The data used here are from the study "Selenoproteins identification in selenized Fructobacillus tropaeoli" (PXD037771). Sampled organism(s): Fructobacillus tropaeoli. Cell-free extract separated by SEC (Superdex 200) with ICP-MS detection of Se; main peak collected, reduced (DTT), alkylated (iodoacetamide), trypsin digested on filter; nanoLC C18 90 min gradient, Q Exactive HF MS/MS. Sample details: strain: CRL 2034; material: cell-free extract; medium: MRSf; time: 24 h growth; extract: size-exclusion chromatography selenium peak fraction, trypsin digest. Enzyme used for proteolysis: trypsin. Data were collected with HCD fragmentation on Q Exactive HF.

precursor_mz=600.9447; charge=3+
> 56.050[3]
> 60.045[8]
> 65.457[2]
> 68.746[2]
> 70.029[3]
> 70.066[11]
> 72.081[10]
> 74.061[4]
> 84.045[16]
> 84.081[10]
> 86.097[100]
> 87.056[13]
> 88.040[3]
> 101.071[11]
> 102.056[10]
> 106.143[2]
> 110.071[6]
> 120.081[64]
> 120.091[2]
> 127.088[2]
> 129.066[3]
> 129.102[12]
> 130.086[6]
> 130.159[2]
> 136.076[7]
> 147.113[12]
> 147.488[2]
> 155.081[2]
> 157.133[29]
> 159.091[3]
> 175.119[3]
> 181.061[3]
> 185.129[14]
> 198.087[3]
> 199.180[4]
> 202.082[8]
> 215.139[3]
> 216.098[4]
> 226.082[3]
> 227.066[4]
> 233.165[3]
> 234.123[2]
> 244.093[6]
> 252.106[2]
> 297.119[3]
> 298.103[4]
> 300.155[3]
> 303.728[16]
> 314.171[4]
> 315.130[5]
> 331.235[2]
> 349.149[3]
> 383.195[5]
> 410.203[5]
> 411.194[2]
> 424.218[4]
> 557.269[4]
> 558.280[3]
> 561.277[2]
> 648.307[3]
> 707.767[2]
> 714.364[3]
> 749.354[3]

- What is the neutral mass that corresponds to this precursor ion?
  1799.812 Da, found by subtracting 1.00728 from the m/z and multiplying the difference by 3.

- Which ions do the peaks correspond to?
  147.113  y1 +K
74.061  y1 2+
424.218  y3 +NY
561.277  y4 +H
648.307  y5 +S
749.354  y6 +T
244.093  b2 +QD
315.130  b3 +A
129.102  y1-H2O
130.086  y1-NH3
226.082  b2-H2O
227.066  b2-NH3
297.119  b3-H2O
298.103  b3-NH3
410.203  b4-H2O
557.269  b5-H2O
101.071  a1
216.098  a2
157.133  int. AL-CO
185.129  int. AL
202.082  int. SN
252.106  int. HN
300.155  int. DAL
349.149  int. FSN
60.045  Imm-S
84.045  Imm-E-H2O
84.081  Imm-K-NH3
86.097  Imm-L/I
87.056  Imm-N
88.040  Imm-D
102.056  Imm-E
110.071  Imm-H
120.081  Imm-F
136.076  Imm-Y

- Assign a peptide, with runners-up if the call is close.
  * QDALFSNFETSHNYK [secure, 99%]

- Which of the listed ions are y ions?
  y1, y3, y4, y5 and y6.